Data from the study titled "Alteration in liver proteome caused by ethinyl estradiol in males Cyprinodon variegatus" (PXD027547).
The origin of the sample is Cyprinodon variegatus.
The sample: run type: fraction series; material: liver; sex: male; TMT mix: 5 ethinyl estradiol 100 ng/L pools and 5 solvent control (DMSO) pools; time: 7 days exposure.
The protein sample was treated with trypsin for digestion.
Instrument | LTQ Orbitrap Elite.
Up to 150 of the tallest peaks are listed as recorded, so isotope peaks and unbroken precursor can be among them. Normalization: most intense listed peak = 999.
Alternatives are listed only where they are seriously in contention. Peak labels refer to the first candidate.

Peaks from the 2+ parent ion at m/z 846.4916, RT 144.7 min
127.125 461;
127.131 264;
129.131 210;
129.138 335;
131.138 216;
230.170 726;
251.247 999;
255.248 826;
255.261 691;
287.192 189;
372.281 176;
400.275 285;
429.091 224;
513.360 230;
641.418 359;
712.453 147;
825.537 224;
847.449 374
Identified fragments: 287.192 b1 | 400.275 b2 | 513.360 b3 | 641.418 b4 | 712.453 b5 | 825.537 b6 | 372.281 a2 | 230.170 intact tag | 127.125 tag reporter | 127.131 tag reporter | 129.131 tag reporter | 129.138 tag reporter | 131.138 tag reporter
Sequences that fit:
1) (tmt)-GLLQALSMSEGK(tmt), probability 0.99
Elemental formula: C68[13C]8H132N16[15N]2O22S; Matched intensity: 55%; Protein match: Acetylserotonin O-methyltransferase-like (A0A3Q2G6K0); Residues: 595-606; Organism: Cyprinodon variegatus; Observed mass: 1690.969 Da; Residues the ladder does not order: S7-K12